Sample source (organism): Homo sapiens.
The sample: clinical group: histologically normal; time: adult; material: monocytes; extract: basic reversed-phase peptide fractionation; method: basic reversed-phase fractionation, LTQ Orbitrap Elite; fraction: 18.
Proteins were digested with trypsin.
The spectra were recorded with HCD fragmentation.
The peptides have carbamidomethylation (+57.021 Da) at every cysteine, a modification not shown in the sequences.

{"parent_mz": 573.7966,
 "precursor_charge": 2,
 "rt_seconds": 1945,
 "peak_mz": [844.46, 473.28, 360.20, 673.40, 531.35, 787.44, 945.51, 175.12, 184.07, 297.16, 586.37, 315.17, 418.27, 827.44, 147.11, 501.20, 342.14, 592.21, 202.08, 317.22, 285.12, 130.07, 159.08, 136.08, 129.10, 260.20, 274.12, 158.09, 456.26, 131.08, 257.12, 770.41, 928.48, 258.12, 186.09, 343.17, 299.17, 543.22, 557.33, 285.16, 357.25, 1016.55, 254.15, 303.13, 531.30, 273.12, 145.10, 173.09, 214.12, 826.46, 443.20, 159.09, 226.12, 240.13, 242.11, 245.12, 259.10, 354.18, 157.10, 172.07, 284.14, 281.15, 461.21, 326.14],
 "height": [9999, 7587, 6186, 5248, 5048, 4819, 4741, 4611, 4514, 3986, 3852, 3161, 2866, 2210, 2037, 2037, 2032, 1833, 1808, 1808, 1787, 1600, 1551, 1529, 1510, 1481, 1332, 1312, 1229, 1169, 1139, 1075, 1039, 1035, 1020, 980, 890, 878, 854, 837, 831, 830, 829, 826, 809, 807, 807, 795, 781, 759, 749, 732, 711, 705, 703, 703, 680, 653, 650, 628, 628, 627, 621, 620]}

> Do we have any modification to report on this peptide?
Yes, list carbamylation on the N-terminus.

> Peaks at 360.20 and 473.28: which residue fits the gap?
The observed gap, 113.08, agrees with the residue mass of leucine or isoleucine (L/I), 113.08.

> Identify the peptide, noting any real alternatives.
(+43.01)-SATGNSILGQR, 99%

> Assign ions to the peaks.
131.08 = internal TG-CO, 145.10 = internal AT-CO, 158.09 = y1-NH3, 159.08 = internal TG, 172.07 = internal GN, 173.09 = internal AT, 175.12 = y1, 184.07 = b2-H2O, 186.09 = internal GQ, 202.08 = b2, 259.10 = internal GNS, 273.12 = internal TGN, 285.12 = b3-H2O, 297.16 = internal NSI-H2O, 299.17 = internal LGQ, 303.13 = b3, 315.17 = internal NSI, 342.14 = b4-H2O, 343.17 = y3-NH3, 360.20 = y3, 456.26 = y4-NH3, 473.28 = y4, 543.22 = b6-H2O, 586.37 = y5, 673.40 = y6, 770.41 = y7-NH3, 787.44 = y7, 826.46 = y8-H2O, 827.44 = y8-NH3, 844.46 = y8, 928.48 = y9-NH3, 945.51 = y9, 1016.55 = y10

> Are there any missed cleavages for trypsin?
No missed cleavages.

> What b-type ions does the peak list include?
b2 and b3.